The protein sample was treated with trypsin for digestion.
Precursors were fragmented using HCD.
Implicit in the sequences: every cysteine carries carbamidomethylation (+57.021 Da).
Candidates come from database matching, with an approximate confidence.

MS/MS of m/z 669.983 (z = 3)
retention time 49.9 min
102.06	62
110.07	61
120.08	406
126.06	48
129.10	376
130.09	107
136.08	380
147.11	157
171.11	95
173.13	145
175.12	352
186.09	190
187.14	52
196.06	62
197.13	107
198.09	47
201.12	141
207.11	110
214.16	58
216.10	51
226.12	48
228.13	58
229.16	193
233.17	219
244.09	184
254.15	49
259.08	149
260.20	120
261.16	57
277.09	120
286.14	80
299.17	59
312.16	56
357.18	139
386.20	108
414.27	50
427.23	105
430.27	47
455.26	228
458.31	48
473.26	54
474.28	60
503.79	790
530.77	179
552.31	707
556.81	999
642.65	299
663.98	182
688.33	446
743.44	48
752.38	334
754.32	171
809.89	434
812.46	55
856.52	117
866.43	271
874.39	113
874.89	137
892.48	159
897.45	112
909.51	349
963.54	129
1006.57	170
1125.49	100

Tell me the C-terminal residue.
R (arginine).

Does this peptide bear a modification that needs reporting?
Yes. On the peptide: oxidation on M2.

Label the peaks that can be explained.
102.06 (a1) | 175.12 (y1) | 259.08 (b2-H2O) | 277.09 (b2) | 386.20 (y5-H2O^2+) | 473.26 (y6^2+) | 474.28 (y3) | 530.77 (y7^2+) | 663.98 (prec-H2O^3+) | 688.33 (y9^2+) | 752.38 (y10^2+) | 809.89 (y11^2+) | 866.43 (y12^2+)

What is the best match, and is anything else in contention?
EM(ox)IDKWEDRWEWLR (high)

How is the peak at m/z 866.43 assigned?
The peak at m/z 866.43 belongs to y12^2+, i.e. the last 12 residues (IDKWEDRWEWLR), charge 2+.